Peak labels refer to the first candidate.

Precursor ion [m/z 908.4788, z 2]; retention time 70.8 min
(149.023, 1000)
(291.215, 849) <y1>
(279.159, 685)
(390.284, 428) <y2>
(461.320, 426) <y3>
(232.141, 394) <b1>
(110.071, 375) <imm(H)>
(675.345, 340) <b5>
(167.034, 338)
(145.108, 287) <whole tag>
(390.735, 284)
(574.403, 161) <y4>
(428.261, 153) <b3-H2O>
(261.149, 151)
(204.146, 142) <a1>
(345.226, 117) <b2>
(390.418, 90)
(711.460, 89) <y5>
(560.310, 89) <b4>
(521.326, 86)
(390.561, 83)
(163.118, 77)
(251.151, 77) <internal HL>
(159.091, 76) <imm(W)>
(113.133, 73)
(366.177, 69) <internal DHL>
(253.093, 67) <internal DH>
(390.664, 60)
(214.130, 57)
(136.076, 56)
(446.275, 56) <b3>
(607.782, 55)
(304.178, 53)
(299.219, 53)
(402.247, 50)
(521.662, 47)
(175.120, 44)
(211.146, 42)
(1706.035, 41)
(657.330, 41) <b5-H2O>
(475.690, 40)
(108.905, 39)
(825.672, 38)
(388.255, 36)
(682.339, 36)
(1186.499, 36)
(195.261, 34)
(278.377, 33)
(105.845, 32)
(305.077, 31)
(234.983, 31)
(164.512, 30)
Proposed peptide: [+144.1021]-SLTNDWEDHLAVK[+144.1021]
Assignment confidence: 99%
Lower-ranked matches: none found
Molecular formula: C75[13C]6H126N20[15N]2O25; Calculated mass: 1814.9406 Da; Intensity explained: 52%

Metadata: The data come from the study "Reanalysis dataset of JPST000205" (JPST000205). The sample derives from Homo sapiens. Experimental condition: strain: HCT116; material: cells; health: colorectal cancer; itraq mix: metastatic clone (116, 117) vs non-metastatic parent clone (114, 115). Digestion enzyme: trypsin. Spectra from LTQ Orbitrap Velos.